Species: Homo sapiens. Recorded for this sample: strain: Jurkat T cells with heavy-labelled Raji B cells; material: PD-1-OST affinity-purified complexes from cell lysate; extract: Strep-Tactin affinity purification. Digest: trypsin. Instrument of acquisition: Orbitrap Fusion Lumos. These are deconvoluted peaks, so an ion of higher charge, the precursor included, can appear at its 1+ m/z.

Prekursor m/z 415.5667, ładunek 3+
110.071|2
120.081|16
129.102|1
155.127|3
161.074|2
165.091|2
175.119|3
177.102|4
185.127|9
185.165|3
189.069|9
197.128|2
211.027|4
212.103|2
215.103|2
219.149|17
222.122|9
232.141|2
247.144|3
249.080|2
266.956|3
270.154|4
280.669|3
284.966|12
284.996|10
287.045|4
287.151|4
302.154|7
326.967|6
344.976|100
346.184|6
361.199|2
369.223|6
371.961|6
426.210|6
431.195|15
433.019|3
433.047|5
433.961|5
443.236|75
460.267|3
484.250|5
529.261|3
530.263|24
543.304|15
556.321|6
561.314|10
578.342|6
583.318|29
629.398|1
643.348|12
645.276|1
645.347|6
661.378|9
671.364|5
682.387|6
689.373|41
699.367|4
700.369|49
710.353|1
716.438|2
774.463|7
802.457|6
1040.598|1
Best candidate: [Carbamidomethyl]-FRVTQLPNGR [75%] or none of these [25%]
Peak labels: F immonium at 120.081; y1 at 175.119; a1 at 177.102; y4++ at 222.122; y2 at 232.141; y5-NH3++ at 270.154; y3 at 346.184; b2 at 361.199; y4-NH3 at 426.210; y4 at 443.236; b3 at 460.267; b4-H2O at 543.304; y5 at 556.321; b4 at 561.314; a5 at 661.378; b5-H2O at 671.364; b5 at 689.373; a6 at 774.463; b6 at 802.457; y9 at 1040.598